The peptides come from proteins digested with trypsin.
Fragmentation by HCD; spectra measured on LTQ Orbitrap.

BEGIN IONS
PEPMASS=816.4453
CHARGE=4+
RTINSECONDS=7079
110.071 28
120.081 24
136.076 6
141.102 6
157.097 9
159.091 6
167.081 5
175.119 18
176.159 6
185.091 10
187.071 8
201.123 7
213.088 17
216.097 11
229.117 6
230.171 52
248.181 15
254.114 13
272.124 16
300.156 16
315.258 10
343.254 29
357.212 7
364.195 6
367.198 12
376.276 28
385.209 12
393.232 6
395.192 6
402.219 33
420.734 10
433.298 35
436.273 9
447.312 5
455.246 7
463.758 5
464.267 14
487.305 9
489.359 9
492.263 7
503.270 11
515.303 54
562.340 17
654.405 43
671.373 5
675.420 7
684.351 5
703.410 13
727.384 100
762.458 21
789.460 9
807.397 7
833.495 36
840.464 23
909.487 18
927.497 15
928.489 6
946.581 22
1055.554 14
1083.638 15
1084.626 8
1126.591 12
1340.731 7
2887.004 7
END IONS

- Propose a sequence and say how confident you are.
  [+229.1629]-GDIPDLSQAPSSLLDALEQHLASLEGK[+229.1629] (prob. 0.99)

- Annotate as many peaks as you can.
  y1 at 376.276 | y2 at 433.298 | y3 at 562.340 | y4 at 675.420 | y5 at 762.458 | y6 at 833.495 | y7 at 946.581 | y8 at 1083.638 | y10 at 1340.731 | b2 at 402.219 | b3 at 515.303 | b5 at 727.384 | b6 at 840.464 | b7 at 927.497 | b8 at 1055.554 | b9 at 1126.591 | b7-H2O at 909.487 | a3 at 487.305 | int PS-CO at 157.097 | int PS-H2O at 167.081 | int PS at 185.091 | int DA at 187.071 | int LS at 201.123 | int PD at 213.088 | int SQ at 216.097 | int DI at 229.117 | int PSS-H2O at 254.114 | int PSS at 272.124 | int LDA at 300.156 | int PSSL at 385.209 | imm H at 110.071 | whole tag at 230.171

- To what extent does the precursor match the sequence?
  +0.7 ppm, based on a calculated m/z of 816.4447.

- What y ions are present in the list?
  y1, y2, y3, y4, y5, y6, y7, y8 and y10.

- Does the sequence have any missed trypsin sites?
  It has none.

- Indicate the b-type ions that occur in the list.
  b2, b3, b5, b6, b7, b8 and b9.